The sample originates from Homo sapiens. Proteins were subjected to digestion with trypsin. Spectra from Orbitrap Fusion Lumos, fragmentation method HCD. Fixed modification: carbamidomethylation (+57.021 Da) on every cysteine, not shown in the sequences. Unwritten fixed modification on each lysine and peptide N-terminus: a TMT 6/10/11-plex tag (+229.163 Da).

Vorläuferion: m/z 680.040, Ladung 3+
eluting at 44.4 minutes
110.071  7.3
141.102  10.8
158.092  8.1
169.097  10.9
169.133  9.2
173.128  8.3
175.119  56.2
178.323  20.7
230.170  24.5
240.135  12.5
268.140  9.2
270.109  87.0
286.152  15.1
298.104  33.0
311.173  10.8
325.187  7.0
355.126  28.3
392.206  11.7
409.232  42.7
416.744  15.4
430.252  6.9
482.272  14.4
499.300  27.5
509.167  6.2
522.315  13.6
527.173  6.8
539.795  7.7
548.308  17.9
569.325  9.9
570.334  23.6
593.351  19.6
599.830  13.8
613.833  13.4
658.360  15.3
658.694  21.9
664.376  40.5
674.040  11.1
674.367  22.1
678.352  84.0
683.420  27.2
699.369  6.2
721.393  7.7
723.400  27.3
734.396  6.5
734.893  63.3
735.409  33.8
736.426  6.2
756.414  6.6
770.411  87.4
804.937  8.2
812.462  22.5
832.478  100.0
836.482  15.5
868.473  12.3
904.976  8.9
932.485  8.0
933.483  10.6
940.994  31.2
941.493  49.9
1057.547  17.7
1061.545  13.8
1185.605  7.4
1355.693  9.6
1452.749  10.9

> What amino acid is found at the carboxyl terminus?
Arginine, i.e. R.

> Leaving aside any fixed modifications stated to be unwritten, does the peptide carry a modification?
No.

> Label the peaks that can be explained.
175.119,y1 +R
499.300,y4 +PVQ
570.334,y5 +A
683.420,y6 +L
812.462,y7 +E
1057.547,y9 +NM
1185.605,y10 +Q
804.937,y14++
430.252,b2 +AE
548.308,b8++
613.833,b9++ +M
1355.693,b10 +E
678.352,b10++
734.893,b11++ +L
770.411,b12++ +A
868.473,b14++ +PV
158.092,y1-NH3
286.152,y2-NH3
482.272,y4-NH3
569.325,b3-NH3
723.400,b5-NH3
836.482,b6-NH3
539.795,b8-NH3++
674.040,prec-H2O+++
674.367,prec-NH3+++
141.102,AP-CO internal
169.097,AP internal
325.187,PVQ internal
230.170,whole tag

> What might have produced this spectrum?
1) AERPGLQNMELAPVQR | 98%

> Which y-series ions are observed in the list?
y1, y4, y5, y6, y7, y9, y10 and y14.

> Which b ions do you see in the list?
b2, b8, b9, b10, b11, b12 and b14.